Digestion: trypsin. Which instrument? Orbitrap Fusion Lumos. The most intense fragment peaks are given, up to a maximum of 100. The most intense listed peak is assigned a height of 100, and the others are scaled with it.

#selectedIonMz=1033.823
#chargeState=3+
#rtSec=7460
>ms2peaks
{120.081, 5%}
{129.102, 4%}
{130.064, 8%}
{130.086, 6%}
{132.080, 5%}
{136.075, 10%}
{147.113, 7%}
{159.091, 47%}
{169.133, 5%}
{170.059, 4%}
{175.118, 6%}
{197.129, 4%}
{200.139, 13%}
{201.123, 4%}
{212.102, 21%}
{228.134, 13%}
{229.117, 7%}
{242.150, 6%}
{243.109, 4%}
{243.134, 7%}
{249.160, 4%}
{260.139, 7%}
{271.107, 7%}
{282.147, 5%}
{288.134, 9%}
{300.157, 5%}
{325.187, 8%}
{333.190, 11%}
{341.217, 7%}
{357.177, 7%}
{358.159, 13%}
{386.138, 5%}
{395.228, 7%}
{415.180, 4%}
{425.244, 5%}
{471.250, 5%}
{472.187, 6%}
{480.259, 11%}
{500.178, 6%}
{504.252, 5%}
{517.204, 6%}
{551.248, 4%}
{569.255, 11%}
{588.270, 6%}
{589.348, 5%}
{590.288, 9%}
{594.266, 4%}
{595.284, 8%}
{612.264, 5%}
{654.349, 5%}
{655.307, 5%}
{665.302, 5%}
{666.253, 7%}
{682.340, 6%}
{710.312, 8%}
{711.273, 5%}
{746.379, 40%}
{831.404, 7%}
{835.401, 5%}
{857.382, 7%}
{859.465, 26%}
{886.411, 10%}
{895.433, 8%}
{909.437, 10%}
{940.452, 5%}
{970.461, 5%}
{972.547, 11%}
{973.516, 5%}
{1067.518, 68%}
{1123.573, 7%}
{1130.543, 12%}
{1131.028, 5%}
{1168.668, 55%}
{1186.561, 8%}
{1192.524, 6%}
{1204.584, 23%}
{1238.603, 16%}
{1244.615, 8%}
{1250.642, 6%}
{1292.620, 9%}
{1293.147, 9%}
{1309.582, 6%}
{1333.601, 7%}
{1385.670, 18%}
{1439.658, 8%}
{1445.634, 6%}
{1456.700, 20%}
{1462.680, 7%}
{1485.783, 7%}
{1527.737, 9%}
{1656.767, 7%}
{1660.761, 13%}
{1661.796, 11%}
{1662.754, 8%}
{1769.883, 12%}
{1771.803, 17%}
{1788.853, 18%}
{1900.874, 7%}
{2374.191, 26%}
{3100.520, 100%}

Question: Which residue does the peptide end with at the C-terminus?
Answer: The residue is lysine (K).

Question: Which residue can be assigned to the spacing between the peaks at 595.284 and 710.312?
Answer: Gap: 115.028 | Match: aspartate (D) | Residue mass: 115.027

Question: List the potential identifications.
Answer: WTDNPNIEDLIQAQQEHPLFDDFWK
Estimated probability: 99%

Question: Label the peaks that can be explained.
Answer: y8+ = 1067.518; immonium W = 159.091; y9+ = 1204.584; y14+ = 1788.853; y14-NH3+ = 1771.803; y13+ = 1660.761; int. IED = 358.159; y2+ = 333.190; int. PNIED = 569.255; y3+ = 480.259; y14-NH3++ = 886.411; b2+ = 288.134; int. PNI = 325.187; b12+ = 1439.658; y4+ = 595.284; y5+ = 710.312; y19++ = 1186.561; y1+ = 147.113; y6+ = 857.382; a2+ = 260.139; int. NIE = 357.177; y10+ = 1333.601; b4-NH3+ = 500.178; int. PNIEDL = 682.340; y1-NH3+ = 130.086; b4+ = 517.204; b6-NH3+ = 711.273; immonium F = 120.081; y7+ = 970.461; y1-H2O+ = 129.102

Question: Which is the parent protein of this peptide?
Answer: X-Pro dipeptidyl-peptidase (S15) family protein (cocE, A0A8G2HZN1), residues 225 to 249; it is shared, with other genes numbering 9.